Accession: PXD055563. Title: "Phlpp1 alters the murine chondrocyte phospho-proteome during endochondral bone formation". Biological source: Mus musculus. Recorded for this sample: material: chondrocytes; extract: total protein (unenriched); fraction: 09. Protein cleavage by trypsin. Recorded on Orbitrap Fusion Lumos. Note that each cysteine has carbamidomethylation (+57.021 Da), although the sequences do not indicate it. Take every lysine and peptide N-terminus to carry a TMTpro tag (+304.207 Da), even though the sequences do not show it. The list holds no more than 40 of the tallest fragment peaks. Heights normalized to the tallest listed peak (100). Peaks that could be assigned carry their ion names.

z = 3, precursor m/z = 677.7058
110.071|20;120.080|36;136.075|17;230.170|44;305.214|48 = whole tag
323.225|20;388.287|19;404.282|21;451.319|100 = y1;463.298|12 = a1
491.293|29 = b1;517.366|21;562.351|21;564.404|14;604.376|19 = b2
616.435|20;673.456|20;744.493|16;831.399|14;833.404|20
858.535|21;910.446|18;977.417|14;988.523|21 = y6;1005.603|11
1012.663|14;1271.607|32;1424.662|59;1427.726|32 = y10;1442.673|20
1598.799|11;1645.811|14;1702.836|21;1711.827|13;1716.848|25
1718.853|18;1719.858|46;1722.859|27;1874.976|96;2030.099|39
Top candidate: WLPVQDLGTEDK with a sodium ion in place of a proton (+21.982 Da) (unlocalised) (about even, 40%); else other (about even, 60%)
Measured neutral mass: 2030.096 Da